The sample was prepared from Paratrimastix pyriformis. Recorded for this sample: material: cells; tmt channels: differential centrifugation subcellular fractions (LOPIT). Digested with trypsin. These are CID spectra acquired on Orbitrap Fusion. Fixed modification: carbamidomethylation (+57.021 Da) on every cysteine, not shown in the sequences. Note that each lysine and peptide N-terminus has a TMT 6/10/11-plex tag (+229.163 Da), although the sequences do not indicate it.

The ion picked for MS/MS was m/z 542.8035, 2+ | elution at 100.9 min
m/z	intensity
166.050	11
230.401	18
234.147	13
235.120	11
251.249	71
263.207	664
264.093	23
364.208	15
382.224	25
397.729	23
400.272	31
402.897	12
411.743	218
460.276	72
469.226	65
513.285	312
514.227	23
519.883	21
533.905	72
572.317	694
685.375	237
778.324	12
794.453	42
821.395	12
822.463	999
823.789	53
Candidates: {"LNDIHPF": 0.85}
Modified residues: only the fixed ones
Chemical formula: C48[13C]4H78N11[15N]O13
Precursor error: +0.8 ppm
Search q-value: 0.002
Protein match: Nucleolar GTP-binding protein 1 (PAPYR_7675, A0ABQ8UF03)
Residues: 72-78
Protein's organism: Paratrimastix pyriformis
Precursor neutral mass: 1083.592 Da
Interpreted peaks:
- 513.29: y4
- 572.32: b3
- 822.46: b5
- 411.74: b5^2
- 460.28: b6^2
- 235.12: internal HP